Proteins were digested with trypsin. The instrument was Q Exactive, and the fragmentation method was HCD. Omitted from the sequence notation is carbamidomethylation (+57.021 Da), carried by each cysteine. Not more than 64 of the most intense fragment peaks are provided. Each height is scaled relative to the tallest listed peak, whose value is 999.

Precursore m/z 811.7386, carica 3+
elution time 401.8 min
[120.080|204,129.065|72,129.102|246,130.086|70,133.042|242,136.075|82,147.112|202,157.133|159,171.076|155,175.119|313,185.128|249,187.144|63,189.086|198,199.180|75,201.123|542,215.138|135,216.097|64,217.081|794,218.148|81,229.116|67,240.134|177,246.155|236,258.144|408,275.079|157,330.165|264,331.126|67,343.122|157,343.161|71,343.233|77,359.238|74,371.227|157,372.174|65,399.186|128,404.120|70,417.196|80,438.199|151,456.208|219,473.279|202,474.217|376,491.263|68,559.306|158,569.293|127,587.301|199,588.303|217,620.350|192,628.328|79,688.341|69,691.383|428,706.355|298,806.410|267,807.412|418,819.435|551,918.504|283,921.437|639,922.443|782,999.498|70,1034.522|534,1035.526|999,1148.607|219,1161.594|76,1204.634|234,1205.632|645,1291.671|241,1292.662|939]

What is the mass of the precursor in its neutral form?
First m/z − 1.00728, then × 3: 2432.194 Da.

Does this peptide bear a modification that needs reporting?
The answer is no.

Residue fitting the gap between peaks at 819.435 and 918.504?
The gap amounts to 99.069; the matching residue is valine (V) at residue mass 99.068.

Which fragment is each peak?
y1 +K (147.112), y2 +A (218.148), y4 +CL (491.263), y6 +NT (706.355), y7 +L (819.435), y8 +V (918.504), y10 +NE (1161.594), b2 +LA (185.128), b6 (628.328), b9 +LEE (999.498), y1-H2O (129.102), y1-NH3 (130.086), y2-NH3 (201.123), y6-H2O (688.341), a2 (157.133), imm(C(cam)) (133.042)

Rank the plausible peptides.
{"LAITNDLEEICNEVLNTCLAK": "very strong"}
Likely interfering peptide: TDISGLIDDAFNLAR, 2+, precursor 810.91. Ions: y1 (175.119), b2 (217.081), y2 (246.155), b3 (330.165), y3 (359.238), b4 (417.196), y4 (473.279), b5 (474.217), b6 (587.301), y5 (620.350), y6 (691.383), y7 (806.410), y8 (921.437), y9 (1034.522), y11 (1204.634)